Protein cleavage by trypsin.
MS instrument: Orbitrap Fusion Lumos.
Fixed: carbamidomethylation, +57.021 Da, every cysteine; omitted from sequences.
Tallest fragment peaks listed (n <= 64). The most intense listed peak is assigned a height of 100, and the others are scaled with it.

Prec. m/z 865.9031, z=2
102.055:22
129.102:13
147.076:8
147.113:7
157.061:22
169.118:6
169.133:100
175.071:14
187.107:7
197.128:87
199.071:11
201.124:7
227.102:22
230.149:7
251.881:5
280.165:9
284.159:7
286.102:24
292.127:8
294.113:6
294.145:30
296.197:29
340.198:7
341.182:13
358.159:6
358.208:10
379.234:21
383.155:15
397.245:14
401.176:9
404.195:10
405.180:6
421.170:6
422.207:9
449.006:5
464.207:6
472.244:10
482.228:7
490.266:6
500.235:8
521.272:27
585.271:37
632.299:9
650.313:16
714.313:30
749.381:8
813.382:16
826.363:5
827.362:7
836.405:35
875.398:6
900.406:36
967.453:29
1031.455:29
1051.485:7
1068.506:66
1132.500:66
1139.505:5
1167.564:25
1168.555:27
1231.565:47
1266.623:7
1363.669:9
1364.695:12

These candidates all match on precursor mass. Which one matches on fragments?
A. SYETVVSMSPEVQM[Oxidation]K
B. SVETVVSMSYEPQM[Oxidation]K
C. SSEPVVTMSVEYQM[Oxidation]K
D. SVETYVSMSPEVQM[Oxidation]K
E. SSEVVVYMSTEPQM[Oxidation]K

Candidate C. The number of matched b and y ions is 5 for A, 4 for B, 12 for C, 6 for D and 4 for E.

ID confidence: 99%
Marked peaks:
1068.51	y9-CH4SO
1132.50	y9
1231.57	y10
585.27	y4
900.41	y7
714.31	y5
294.15	y2
296.20	PVV internal
1031.46	y8
967.45	y8-CH4SO
521.27	y4-CH4SO
1167.56	y10-CH4SO
286.10	b3-H2O
157.06	b2-H2O
102.06	E immonium
650.31	y5-CH4SO
813.38	y6
383.16	b4-H2O
397.25	PVVT internal
175.07	b2
129.10	y1-H2O
358.21	y3-CH4SO
472.24	a5
404.20	y3-H2O
422.21	y3
749.38	y6-CH4SO
500.24	b5
147.08	a2
230.15	y2-CH4SO
482.23	b5-H2O
147.11	y1
405.18	y3-NH3
421.17	EYQ internal